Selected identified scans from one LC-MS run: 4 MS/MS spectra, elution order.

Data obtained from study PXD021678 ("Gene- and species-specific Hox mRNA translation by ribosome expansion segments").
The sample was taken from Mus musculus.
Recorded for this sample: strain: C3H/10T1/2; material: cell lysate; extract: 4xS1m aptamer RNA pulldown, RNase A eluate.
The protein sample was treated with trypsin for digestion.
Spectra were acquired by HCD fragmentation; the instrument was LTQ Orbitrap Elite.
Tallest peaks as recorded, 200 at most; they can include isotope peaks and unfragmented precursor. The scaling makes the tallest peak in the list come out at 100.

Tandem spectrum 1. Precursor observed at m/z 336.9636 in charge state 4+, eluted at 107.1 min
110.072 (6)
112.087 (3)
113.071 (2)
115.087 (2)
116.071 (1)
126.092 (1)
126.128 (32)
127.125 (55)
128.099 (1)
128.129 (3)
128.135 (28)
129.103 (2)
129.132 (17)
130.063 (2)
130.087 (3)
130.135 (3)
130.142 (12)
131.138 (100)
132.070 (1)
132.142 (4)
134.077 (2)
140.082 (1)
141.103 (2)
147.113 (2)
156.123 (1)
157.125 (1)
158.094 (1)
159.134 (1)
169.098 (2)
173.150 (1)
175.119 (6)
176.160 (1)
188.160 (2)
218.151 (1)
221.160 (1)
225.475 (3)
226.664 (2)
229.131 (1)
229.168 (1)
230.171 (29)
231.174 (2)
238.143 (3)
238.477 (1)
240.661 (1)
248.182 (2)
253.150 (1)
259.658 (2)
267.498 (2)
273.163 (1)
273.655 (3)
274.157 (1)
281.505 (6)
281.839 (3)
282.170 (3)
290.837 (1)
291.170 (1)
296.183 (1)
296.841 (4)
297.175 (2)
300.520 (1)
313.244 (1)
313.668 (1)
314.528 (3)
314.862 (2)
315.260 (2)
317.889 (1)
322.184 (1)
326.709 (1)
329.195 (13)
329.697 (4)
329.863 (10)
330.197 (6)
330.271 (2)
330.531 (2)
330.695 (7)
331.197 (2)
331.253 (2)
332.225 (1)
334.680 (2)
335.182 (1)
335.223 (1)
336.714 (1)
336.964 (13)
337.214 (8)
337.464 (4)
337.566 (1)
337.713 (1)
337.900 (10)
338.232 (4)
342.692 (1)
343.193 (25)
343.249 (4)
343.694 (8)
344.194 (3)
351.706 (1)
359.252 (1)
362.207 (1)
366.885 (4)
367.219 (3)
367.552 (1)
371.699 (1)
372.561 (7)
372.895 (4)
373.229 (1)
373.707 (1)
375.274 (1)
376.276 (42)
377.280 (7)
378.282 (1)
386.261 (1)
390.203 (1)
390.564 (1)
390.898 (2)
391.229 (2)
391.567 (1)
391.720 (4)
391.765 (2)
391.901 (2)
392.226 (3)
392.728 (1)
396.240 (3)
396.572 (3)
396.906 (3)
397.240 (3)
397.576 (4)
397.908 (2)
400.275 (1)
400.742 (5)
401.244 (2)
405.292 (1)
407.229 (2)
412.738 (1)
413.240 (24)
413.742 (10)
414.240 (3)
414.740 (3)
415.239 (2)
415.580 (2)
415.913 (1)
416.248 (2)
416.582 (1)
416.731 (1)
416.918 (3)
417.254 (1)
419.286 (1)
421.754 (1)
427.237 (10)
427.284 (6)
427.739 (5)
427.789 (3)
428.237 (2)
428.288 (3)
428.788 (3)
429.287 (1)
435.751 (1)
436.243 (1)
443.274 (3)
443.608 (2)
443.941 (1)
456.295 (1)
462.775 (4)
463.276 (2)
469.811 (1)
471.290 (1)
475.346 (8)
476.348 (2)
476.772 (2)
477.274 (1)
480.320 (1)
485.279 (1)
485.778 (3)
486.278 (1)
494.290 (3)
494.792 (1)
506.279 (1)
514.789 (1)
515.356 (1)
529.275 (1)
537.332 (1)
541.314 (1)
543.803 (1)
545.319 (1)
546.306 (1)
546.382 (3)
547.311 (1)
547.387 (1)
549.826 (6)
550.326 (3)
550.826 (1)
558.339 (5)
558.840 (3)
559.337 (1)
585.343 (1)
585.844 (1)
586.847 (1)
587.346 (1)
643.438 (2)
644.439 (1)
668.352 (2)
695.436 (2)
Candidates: {"(+229.16)-C(+57.02)RRPAVK(+229.16)": 0.99}
Mass error: +2.0 ppm | Residues the ladder does not order: none
Ions assigned: 376.28 y1, 475.35 y2, 546.38 y3, 643.44 y4, 400.28 y5(2+), 390.20 b1, 546.31 b2, 273.66 b2(2+), 351.71 b3(2+), 435.75 b5(2+), 290.84 b5(3+), 359.25 y1-17, 469.81 y6-17(2+), 529.28 b2-17, 343.19 b3-17(2+), 391.23 b4-18(2+), 391.72 b4-17(2+), 427.24 b5-17(2+), 476.77 b6-17(2+), 362.21 a1, 336.96 parent(4+), 112.09 imm R-17, 230.17 whole tag, 126.13 tag reporter, 127.13 tag reporter, 128.13 tag reporter, 128.14 tag reporter, 129.13 tag reporter, 130.14 tag reporter, 130.14 tag reporter, 131.14 tag reporter, 132.14 tag reporter 13C, 231.17 whole tag 13C, 274.16 b2(2+) 13C, 291.17 b5(3+) 13C, 337.21 parent(4+) 13C, 337.46 parent(4+) 13C2, 337.71 parent(4+) 13C3, 343.69 b3-17(2+) 13C, 344.19 b3-17(2+) 13C2, 377.28 y1 13C, 378.28 y1 13C2, 392.23 b4-17(2+) 13C, 392.73 b4-17(2+) 13C2, 427.74 b5-17(2+) 13C, 428.24 b5-17(2+) 13C2, 476.35 y2 13C, 477.27 b6-17(2+) 13C, 547.31 b2 13C, 547.39 y3 13C, 644.44 y4 13C

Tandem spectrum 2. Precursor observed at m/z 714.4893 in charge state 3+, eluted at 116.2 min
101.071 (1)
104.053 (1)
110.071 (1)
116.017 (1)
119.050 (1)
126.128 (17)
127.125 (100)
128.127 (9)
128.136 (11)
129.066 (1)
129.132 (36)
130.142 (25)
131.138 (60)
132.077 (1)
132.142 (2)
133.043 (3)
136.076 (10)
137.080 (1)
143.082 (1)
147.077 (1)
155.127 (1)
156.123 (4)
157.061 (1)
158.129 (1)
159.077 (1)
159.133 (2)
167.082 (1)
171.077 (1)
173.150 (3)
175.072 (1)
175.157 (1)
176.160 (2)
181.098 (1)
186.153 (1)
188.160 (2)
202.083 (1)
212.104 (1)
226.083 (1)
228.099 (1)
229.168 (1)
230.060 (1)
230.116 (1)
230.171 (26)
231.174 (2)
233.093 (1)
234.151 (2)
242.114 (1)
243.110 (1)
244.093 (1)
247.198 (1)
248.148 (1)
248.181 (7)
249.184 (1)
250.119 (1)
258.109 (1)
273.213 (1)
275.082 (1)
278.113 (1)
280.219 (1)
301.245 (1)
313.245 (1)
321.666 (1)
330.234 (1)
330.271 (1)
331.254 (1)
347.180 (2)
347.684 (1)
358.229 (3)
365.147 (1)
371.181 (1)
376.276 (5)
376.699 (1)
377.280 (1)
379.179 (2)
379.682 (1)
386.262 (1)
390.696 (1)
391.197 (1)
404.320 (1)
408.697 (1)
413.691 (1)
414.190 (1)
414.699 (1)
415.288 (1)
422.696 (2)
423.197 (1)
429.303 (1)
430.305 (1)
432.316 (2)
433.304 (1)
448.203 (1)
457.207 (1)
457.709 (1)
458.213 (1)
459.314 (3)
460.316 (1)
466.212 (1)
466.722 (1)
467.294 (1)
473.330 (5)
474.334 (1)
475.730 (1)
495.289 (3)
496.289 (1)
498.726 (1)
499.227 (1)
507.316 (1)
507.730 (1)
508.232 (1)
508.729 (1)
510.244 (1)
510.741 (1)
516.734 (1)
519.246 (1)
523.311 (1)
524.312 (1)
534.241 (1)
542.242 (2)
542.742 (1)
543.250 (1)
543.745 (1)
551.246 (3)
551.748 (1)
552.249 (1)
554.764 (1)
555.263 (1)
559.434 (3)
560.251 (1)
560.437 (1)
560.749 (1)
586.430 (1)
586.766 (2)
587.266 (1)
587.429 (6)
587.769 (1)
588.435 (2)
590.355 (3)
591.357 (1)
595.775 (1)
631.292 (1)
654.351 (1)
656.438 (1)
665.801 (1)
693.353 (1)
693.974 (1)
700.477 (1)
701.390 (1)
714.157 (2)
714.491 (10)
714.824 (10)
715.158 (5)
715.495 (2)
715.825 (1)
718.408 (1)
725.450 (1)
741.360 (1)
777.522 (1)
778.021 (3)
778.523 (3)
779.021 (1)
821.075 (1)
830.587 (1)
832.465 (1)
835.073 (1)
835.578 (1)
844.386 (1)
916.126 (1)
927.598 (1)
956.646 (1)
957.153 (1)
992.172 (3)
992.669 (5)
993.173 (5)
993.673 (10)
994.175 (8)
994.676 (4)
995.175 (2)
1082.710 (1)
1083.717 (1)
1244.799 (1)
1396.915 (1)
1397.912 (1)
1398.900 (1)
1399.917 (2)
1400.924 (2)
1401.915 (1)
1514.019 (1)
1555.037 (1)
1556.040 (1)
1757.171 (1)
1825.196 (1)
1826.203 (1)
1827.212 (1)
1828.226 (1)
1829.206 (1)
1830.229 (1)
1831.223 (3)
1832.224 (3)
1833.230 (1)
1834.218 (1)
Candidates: {"(+229.16)-K(+229.16)PAGAAK(+229.16)K(+229.16)PK(+229.16)": 0.90}
Mass error: +1.2 ppm | Residues the ladder does not order: P2-A3, G4-K7
Ions assigned: 376.28 y1, 473.33 y2, 830.59 y3, 693.97 y7(2+), 1555.04 y9, 778.02 y9(2+), 587.43 b1, 656.44 b7(2+), 835.07 b8(2+), 559.43 a1, 714.49 parent(3+), 230.17 whole tag, 126.13 tag reporter, 127.13 tag reporter, 128.13 tag reporter, 128.14 tag reporter, 129.13 tag reporter, 130.14 tag reporter, 131.14 tag reporter, 132.14 tag reporter 13C, 231.17 whole tag 13C, 377.28 y1 13C, 474.33 y2 13C, 560.44 a1 13C, 588.44 b1 13C, 714.82 parent(3+) 13C, 715.16 parent(3+) 13C2, 715.50 parent(3+) 13C3, 778.52 y9(2+) 13C, 779.02 y9(2+) 13C2, 835.58 b8(2+) 13C, 1556.04 y9 13C

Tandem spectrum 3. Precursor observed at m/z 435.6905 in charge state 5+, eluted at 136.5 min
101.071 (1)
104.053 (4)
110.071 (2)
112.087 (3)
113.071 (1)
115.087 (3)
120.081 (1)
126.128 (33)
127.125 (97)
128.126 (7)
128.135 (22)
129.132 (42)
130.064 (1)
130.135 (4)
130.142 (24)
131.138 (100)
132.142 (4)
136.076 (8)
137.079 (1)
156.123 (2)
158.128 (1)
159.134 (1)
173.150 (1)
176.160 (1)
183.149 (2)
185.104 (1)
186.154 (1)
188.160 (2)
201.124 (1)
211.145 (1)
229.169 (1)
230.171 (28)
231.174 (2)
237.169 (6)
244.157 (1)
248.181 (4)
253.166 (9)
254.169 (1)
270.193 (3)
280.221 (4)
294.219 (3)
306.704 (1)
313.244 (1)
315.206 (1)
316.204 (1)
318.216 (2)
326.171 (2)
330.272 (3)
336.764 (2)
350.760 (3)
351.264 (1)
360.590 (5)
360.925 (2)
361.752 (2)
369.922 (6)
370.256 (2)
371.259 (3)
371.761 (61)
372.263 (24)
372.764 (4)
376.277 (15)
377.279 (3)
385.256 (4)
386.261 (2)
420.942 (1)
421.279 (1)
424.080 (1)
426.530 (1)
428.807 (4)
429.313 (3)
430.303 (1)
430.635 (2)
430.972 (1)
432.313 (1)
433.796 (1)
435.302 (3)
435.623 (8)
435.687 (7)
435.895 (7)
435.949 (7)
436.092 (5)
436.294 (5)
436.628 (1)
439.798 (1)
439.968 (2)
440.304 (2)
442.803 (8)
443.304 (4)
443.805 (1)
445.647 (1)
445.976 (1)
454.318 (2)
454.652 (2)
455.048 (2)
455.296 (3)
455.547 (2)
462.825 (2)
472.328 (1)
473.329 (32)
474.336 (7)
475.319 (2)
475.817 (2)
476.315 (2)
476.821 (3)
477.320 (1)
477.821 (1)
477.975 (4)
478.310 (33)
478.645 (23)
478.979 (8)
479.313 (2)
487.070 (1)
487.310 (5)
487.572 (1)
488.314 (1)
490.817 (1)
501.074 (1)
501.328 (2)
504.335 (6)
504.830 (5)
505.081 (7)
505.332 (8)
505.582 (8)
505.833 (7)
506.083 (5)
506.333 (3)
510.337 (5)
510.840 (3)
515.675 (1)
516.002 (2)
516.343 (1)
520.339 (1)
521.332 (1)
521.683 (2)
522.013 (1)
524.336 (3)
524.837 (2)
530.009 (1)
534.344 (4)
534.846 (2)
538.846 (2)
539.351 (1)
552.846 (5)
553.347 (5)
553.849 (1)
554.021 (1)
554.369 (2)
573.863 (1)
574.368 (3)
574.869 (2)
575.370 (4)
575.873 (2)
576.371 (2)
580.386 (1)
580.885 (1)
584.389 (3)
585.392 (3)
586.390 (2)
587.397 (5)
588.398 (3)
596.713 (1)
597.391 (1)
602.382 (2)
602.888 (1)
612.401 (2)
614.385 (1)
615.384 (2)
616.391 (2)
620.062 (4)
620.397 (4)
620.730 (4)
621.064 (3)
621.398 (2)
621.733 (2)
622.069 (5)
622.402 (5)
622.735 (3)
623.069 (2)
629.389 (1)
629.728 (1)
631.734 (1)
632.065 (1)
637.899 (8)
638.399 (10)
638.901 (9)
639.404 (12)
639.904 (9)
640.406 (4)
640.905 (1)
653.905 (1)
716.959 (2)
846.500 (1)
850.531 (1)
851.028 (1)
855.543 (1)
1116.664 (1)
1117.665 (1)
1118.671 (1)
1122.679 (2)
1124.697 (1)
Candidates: {"(+229.16)-K(+229.16)YK(+229.16)PLDLRPK(+229.16)": 0.98}
Mass error: +1.8 ppm | Residues the ladder does not order: Y2-K3, P4-L5
Ions assigned: 376.28 y1, 473.33 y2, 237.17 y2(2+), 371.76 y4(2+), 534.34 y7(2+), 530.01 y9(3+), 294.22 b1(2+), 369.92 b3(3+), 439.97 b5(3+), 716.96 b6(2+), 478.31 b6(3+), 516.00 b7(3+), 612.40 y3-17, 306.70 y3-17(2+), 326.17 internal PLD, 112.09 imm R-17, 136.08 imm Y, 230.17 whole tag, 126.13 tag reporter, 127.13 tag reporter, 128.13 tag reporter, 128.14 tag reporter, 129.13 tag reporter, 130.14 tag reporter, 130.14 tag reporter, 131.14 tag reporter, 132.14 tag reporter 13C, 137.08 imm Y 13C, 231.17 whole tag 13C, 370.26 b3(3+) 13C, 372.26 y4(2+) 13C, 372.76 y4(2+) 13C2, 377.28 y1 13C, 440.30 b5(3+) 13C, 474.34 y2 13C, 478.65 b6(3+) 13C, 478.98 b6(3+) 13C2, 479.31 b6(3+) 13C3, 534.85 y7(2+) 13C

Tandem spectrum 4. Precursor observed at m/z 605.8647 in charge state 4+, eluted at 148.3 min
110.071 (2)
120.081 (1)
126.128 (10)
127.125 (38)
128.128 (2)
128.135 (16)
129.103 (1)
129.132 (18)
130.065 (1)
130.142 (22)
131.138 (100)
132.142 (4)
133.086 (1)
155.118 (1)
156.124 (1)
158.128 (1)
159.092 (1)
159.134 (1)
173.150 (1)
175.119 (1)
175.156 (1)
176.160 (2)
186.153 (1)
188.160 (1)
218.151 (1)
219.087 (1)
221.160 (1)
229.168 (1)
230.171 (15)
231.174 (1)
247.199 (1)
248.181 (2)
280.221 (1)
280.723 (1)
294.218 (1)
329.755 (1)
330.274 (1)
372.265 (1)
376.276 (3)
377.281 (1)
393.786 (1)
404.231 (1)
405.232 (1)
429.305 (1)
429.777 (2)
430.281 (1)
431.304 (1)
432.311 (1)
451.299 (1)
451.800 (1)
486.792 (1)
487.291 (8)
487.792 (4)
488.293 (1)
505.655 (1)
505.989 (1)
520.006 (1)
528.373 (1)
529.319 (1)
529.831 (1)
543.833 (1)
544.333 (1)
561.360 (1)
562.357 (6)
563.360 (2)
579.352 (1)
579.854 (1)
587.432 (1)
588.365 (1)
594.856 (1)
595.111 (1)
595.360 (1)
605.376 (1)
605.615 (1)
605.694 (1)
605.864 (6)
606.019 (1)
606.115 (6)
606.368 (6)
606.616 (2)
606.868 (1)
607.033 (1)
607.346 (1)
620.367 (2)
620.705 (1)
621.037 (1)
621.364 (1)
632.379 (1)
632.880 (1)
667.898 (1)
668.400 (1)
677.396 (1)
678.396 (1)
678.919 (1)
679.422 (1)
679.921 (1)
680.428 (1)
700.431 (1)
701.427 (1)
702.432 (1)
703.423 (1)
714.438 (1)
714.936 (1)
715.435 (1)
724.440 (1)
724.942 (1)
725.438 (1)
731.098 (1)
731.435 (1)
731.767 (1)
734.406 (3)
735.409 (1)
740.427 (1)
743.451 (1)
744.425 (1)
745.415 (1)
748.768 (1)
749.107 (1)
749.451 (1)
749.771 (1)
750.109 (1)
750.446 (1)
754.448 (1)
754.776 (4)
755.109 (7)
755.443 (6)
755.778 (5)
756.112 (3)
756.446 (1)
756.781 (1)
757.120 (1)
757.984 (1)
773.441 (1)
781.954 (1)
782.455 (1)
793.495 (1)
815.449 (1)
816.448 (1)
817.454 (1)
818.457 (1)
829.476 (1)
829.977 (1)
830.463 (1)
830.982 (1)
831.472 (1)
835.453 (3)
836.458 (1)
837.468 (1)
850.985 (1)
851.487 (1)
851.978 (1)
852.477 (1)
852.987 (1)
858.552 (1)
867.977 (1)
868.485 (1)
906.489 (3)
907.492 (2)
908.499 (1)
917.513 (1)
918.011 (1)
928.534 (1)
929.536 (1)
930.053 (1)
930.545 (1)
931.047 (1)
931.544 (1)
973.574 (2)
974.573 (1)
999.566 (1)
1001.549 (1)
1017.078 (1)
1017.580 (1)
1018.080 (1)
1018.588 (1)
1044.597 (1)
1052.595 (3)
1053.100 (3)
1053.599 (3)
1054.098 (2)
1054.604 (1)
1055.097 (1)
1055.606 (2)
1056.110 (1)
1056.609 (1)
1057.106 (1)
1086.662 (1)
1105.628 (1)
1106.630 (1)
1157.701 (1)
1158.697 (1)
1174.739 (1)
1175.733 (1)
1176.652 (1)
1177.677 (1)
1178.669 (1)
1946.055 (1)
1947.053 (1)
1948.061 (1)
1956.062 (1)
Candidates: {"(+229.16)-K(+229.16)VGDDIAK(+229.16)ATGDWK(+229.16)": 0.99}
Mass error: +2.1 ppm | Residues the ladder does not order: G11-D12
Ions assigned: 376.28 y1, 562.36 y2, 734.41 y4, 835.45 y5, 906.49 y6, 632.38 y7(2+), 667.90 y8(2+), 724.44 y9(2+), 781.95 y10(2+), 867.98 y12(2+), 917.51 y13(2+), 587.43 b1, 294.22 b1(2+), 372.27 b3(2+), 858.55 b4, 429.78 b4(2+), 973.57 b5, 487.29 b5(2+), 1086.66 b6, 543.83 b6(2+), 1157.70 b7, 579.35 b7(2+), 757.98 b8(2+), 505.66 b8(3+), 793.50 b9(2+), 930.05 b12(2+), 620.37 b12(3+), 773.44 y10-17(2+), 830.46 y11-18(2+), 605.86 parent(4+), 159.09 imm W, 230.17 whole tag, 126.13 tag reporter, 127.13 tag reporter, 128.13 tag reporter, 128.14 tag reporter, 129.13 tag reporter, 130.14 tag reporter, 131.14 tag reporter, 132.14 tag reporter 13C, 231.17 whole tag 13C, 377.28 y1 13C, 430.28 b4(2+) 13C, 487.79 b5(2+) 13C, 488.29 b5(2+) 13C2, 505.99 b8(3+) 13C, 544.33 b6(2+) 13C, 563.36 y2 13C, 579.85 b7(2+) 13C, 606.12 parent(4+) 13C, 606.37 parent(4+) 13C2, 606.62 parent(4+) 13C3, 620.71 b12(3+) 13C, 621.04 b12(3+) 13C2, 632.88 y7(2+) 13C, 668.40 y8(2+) 13C, 724.94 y9(2+) 13C, 725.44 y9(2+) 13C2, 735.41 y4 13C, 782.46 y10(2+) 13C, 836.46 y5 13C, 837.47 y5 13C2, 868.49 y12(2+) 13C, 907.49 y6 13C, 908.50 y6 13C2, 918.01 y13(2+) 13C, 974.57 b5 13C, 1158.70 b7 13C